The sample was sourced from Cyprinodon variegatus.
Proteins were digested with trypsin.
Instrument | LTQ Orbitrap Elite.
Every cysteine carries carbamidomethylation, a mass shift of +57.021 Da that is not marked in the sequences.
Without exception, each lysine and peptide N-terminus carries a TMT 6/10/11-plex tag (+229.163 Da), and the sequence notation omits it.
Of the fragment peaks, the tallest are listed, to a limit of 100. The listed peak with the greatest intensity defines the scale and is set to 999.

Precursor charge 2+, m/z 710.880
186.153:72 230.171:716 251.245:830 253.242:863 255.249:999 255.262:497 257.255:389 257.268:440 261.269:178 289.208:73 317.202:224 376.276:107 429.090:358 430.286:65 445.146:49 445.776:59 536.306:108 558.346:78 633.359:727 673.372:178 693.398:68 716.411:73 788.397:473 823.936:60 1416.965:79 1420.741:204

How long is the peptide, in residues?
Its length is 8 residues.

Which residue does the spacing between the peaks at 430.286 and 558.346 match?
The observed gap, 128.060, agrees with the residue mass of glutamine (Q), 128.059.

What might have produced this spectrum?
1. SLQDDPCK | high

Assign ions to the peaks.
{"y_1": 376.276, "y_2": 536.306, "y_3": 633.359, "b_1": 317.202, "b_2": 430.286, "b_3": 558.346, "b_4": 673.372, "b_5": 788.397, "a_1": 289.208, "cleaved tag": 230.171}

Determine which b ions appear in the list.
b1, b2, b3, b4 and b5.

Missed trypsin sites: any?
Zero missed sites.